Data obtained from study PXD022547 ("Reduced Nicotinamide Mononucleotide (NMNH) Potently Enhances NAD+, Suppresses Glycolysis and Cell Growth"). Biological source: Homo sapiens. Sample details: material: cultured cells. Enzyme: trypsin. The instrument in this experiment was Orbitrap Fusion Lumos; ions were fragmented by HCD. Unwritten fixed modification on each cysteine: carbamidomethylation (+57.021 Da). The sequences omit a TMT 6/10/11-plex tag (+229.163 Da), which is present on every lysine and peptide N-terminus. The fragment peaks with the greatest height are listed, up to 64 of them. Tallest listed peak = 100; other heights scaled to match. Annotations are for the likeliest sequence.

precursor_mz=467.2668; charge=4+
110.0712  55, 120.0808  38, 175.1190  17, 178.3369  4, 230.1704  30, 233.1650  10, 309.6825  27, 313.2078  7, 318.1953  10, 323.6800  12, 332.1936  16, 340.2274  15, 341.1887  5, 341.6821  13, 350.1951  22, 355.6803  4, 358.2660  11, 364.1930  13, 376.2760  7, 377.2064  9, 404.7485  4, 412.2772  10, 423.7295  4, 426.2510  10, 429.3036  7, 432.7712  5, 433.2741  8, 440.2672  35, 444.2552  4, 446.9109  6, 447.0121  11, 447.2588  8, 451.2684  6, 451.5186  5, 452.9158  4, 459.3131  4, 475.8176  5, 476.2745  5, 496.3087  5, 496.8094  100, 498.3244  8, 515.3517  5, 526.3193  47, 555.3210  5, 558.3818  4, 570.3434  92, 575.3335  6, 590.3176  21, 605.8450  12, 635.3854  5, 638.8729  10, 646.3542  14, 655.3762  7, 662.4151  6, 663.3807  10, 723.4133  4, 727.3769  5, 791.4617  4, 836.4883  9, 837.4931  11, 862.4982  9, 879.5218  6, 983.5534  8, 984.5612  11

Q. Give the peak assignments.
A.
| m/z | ion |
|---|---|
| 175.1190 | y1 +R |
| 340.2274 | y3^2+ +FK |
| 404.7485 | y4^2+ +E |
| 879.5218 | y5 +A |
| 440.2672 | y5^2+ |
| 496.8094 | y6^2+ +I |
| 570.3434 | y7^2+ +F |
| 638.8729 | y8^2+ +H |
| 426.2510 | y8^3+ |
| 377.2064 | b1 +M[Oxidation] |
| 476.2745 | b2 +V |
| 590.3176 | b3 +N |
| 727.3769 | b4 +H |
| 364.1930 | b4^2+ |
| 515.3517 | y2-NH3 |
| 662.4151 | y3-NH3 |
| 791.4617 | y4-NH3 |
| 862.4982 | y5-NH3 |
| 412.2772 | b2-CH4SO |
| 526.3193 | b3-CH4SO |
| 663.3807 | b4-CH4SO |
| 355.6803 | b4-NH3^2+ |
| 451.2684 | precursor-CH4SO^4+ |
| 110.0712 | H immonium |
| 120.0808 | F immonium |
| 230.1704 | intact tag |
| 451.5186 | precursor-CH4SO^4+ isotope |

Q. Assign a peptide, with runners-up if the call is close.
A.
- M[Oxidation]VNHFIAEFKR (confidence 99%)

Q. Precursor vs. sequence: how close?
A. A theoretical m/z of 467.2670 puts the error at -0.4 ppm.

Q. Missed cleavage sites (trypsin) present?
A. Missed after K10; count 1.